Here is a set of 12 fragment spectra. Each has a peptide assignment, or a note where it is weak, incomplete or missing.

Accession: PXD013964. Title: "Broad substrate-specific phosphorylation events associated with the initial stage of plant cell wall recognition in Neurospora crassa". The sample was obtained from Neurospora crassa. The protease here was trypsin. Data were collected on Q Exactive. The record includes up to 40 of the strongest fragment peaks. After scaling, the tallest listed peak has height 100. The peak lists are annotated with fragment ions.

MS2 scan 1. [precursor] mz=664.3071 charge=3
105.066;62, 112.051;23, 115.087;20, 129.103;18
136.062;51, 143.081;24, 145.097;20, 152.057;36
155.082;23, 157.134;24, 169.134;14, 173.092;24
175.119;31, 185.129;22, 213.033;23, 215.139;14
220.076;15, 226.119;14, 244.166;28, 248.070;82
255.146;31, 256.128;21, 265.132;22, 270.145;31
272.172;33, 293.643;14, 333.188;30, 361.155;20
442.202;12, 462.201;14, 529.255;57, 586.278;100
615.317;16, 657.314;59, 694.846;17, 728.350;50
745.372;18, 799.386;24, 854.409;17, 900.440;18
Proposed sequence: none found

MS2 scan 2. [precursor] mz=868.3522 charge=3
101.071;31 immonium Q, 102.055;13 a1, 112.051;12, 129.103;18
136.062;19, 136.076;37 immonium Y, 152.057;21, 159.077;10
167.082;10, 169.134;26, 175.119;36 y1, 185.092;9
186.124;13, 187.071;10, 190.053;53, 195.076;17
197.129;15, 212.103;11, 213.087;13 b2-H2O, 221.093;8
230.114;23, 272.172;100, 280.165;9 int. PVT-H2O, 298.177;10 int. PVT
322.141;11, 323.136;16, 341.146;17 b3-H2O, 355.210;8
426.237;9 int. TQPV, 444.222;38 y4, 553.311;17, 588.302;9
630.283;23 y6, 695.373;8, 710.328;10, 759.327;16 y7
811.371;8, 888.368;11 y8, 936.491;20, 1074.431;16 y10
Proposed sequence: ETQPVTQY[+79.9663]ADVSEGEEEGEGPDR isolated at M+1
Estimated confidence: very low
Other contenders: ETQPVTQYADVS[+79.9663]EGEEEGEGPDR isolated at M+1, very low; ET[+79.9663]QPVTQYADVSEGEEEGEGPDR isolated at M+1, very low; ETQPVT[+79.9663]QYADVSEGEEEGEGPDR isolated at M+1, very low
Localization is not certain.
Protein: WD repeat protein (NCU06489, Q7RYI5)
Species: Neurospora crassa

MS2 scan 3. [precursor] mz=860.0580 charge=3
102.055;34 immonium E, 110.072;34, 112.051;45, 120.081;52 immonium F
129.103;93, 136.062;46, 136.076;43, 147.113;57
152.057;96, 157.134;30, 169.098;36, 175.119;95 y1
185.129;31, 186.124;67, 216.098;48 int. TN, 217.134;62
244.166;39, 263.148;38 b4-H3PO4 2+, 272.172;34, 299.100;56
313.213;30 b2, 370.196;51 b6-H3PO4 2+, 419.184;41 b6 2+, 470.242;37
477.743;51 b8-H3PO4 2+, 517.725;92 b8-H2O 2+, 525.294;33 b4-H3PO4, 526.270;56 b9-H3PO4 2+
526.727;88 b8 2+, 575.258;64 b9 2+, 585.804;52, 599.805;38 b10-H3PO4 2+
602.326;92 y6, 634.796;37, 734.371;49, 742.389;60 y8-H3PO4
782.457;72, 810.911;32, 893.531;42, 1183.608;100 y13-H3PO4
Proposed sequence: RRET[+79.9663]VDTNPFPSSAVAS[+79.9663]PTTAGR isolated at M+1
Estimated confidence: high
Calculated mass: 2576.1422 Da
Matched intensity: 49%
Backbone bonds with an ion: 6 of 22
Protein: GYF domain-containing protein (NCU09657, Q7S266)
Species: Neurospora crassa

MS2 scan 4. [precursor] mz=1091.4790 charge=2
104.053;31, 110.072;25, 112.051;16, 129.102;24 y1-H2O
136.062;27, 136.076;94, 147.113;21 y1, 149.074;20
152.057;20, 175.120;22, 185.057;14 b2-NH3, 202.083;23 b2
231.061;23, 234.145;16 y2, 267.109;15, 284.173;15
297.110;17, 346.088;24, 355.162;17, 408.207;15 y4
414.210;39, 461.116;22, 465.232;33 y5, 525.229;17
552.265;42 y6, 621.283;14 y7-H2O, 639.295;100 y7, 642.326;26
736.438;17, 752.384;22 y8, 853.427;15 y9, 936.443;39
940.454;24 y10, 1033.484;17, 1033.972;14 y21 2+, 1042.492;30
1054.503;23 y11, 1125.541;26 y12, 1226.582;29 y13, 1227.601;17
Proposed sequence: NSTGS[+79.9663]LDSLTANSTISSGSSSK isolated at M+1
Estimated confidence: very low
Other contenders: NSTGSLDS[+79.9663]LTANSTISSGSSSK isolated at M+1, very low; NST[+79.9663]GSLDSLTANSTISSGSSSK isolated at M+1, very low
Localization is not certain.
Protein: Uncharacterized protein (NCU08599, V5IRJ0)
Species: Neurospora crassa

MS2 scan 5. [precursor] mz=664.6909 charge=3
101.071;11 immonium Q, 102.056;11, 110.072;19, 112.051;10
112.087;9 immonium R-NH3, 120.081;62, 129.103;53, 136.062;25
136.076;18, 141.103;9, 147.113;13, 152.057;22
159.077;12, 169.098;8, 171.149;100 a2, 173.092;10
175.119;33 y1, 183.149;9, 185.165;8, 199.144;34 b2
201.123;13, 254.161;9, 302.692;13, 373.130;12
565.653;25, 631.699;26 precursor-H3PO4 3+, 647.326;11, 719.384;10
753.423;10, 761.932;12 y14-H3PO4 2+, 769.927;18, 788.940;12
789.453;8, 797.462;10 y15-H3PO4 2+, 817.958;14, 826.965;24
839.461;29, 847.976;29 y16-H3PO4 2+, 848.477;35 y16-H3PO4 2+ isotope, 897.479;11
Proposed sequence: VVTASIQRPNLS[+79.9663]GRLSGR isolated at M+1
Estimated confidence: very low
Other contenders: VVTASIQRPNLSGRLS[+79.9663]GR isolated at M+1, very low; VVTAS[+79.9663]IQRPNLSGRLSGR isolated at M+1, very low
Localization is not certain.

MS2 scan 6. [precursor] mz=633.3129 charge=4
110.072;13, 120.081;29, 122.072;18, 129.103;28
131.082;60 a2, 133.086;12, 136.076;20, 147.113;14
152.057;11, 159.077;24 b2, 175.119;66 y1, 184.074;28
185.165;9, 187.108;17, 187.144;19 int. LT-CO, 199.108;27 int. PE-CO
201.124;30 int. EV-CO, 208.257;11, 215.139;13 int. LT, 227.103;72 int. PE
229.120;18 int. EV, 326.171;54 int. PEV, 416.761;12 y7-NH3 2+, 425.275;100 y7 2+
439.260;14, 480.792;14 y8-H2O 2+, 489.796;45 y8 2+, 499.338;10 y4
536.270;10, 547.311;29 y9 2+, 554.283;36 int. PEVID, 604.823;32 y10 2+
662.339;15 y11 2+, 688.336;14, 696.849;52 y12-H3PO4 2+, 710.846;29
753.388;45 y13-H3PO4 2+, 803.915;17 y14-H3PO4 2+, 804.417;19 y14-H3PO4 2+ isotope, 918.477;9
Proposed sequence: SAPEVIDLTLS[+79.9663]DDDEPPRPVKR isolated at M+1
Estimated confidence: very high
Calculated mass: 2528.2160 Da
Matched intensity: 74%
Backbone bonds with an ion: 8 of 21
Protein: MIZ zinc finger protein (NCU06213, U9W851)
Species: Neurospora crassa

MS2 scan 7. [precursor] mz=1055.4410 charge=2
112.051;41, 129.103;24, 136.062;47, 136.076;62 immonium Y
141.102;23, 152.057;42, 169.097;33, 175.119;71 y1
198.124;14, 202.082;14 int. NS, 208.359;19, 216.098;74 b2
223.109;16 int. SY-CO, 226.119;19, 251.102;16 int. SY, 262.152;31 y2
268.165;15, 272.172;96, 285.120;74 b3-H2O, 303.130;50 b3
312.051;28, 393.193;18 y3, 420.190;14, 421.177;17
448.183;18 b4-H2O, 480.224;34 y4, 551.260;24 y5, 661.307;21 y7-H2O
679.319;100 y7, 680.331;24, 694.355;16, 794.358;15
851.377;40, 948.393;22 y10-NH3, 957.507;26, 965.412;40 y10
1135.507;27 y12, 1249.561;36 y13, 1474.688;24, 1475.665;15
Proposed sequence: TNSYAGS[+79.9663]VNGLNGDGAASMSR isolated at M+1
Estimated confidence: very high
Calculated mass: 2107.8630 Da
Matched intensity: 56%
Backbone bonds with an ion: 11 of 20
Protein: PH domain-containing protein (NCU02425, V5IKZ9)
Species: Neurospora crassa

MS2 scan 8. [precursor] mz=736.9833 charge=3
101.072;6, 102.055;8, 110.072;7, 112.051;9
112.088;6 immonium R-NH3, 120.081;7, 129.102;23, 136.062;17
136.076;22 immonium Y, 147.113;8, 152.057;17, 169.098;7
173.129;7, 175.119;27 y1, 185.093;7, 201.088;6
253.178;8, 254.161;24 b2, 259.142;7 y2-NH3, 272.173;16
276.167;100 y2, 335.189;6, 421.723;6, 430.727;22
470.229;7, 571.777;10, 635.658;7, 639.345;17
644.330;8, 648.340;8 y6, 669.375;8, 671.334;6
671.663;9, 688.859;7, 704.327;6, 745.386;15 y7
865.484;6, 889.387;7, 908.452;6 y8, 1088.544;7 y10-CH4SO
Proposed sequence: RPNS[+79.9663]RPTS[+79.9663]PM[+15.9949]YPGSLDTR isolated at M+1
Estimated confidence: low
Other contenders: RPNSRPT[+79.9663]S[+79.9663]PM[+15.9949]YPGSLDTR isolated at M+1, very low; RPNS[+79.9663]RPT[+79.9663]SPM[+15.9949]YPGSLDTR isolated at M+1, very low
Localization is not certain.
Protein: Triacylglycerol lipase (NCU02148, Q7SER8)
Species: Neurospora crassa

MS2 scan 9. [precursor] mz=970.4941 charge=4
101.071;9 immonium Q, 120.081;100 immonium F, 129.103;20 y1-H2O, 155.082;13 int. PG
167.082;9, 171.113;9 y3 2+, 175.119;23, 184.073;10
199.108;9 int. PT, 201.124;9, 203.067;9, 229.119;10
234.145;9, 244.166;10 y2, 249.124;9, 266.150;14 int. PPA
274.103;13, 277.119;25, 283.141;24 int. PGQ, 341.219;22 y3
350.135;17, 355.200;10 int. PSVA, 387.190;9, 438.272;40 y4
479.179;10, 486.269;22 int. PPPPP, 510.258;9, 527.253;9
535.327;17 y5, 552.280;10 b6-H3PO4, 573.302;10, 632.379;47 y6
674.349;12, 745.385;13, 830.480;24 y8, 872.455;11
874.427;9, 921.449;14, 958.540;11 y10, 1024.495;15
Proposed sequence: NT[+79.9663]PSVAPLTSPFPGQPGIASPPPAGPFQQGAPTPPPPPK isolated at M+2
Estimated confidence: very low
Other contenders: NTPSVAPLTS[+79.9663]PFPGQPGIASPPPAGPFQQGAPTPPPPPK isolated at M+2, very low; NTPS[+79.9663]VAPLTSPFPGQPGIASPPPAGPFQQGAPTPPPPPK isolated at M+2, very low
Localization is not certain.

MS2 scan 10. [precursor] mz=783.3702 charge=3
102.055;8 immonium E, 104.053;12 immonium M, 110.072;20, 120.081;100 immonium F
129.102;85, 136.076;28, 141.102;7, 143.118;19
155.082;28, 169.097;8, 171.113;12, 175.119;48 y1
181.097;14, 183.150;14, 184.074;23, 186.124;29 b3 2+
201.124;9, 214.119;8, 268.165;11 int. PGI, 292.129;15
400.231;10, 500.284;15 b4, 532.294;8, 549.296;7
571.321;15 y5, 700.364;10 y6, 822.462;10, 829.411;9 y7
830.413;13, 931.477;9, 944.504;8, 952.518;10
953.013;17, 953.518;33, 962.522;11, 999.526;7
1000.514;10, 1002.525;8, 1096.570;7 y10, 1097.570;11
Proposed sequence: TIREDDEM[+15.9949]VFPGIEEAPLDR
Estimated confidence: low

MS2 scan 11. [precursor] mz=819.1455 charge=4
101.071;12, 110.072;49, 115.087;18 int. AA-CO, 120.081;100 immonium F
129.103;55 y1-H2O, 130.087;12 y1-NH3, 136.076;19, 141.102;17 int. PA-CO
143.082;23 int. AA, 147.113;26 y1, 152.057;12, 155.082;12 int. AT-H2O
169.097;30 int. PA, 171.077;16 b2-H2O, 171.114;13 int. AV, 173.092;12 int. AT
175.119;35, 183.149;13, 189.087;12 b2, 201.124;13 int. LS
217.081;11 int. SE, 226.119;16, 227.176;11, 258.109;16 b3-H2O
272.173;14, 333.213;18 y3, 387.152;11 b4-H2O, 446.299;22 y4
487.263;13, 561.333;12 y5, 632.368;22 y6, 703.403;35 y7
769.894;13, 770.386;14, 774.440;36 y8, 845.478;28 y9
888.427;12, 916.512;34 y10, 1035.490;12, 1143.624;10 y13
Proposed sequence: STSEST[+79.9663]PTPTTPAFAATATSAAGAVAAAAADLSVK isolated at M+1
Estimated confidence: very low
Other contenders: STSESTPT[+79.9663]PTTPAFAATATSAAGAVAAAAADLSVK isolated at M+1, very low; STSESTPTPTT[+79.9663]PAFAATATSAAGAVAAAAADLSVK isolated at M+1, very low; STS[+79.9663]ESTPTPTTPAFAATATSAAGAVAAAAADLSVK isolated at M+1, very low
Localization is not certain.

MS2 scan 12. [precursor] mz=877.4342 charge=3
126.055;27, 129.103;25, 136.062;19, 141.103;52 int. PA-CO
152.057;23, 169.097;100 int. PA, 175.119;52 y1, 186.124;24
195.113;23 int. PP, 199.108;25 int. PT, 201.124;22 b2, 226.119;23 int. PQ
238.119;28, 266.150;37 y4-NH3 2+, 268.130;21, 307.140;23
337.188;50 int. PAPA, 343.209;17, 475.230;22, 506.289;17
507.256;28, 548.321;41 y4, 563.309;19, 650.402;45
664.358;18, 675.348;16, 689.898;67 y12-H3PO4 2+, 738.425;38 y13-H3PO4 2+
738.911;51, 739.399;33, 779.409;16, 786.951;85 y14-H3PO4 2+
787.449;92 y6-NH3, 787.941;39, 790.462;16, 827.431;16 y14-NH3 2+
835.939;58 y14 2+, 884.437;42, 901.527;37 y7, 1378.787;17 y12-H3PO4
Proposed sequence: LSSS[+79.9663]PAPAPAPPPPTIS[+79.9663]PQKPYIR isolated at M+1
Estimated confidence: low
Other contenders: LSS[+79.9663]SPAPAPAPPPPTIS[+79.9663]PQKPYIR isolated at M+1, very low; LSSS[+79.9663]PAPAPAPPPPT[+79.9663]ISPQKPYIR isolated at M+1, very low
Localization is not certain.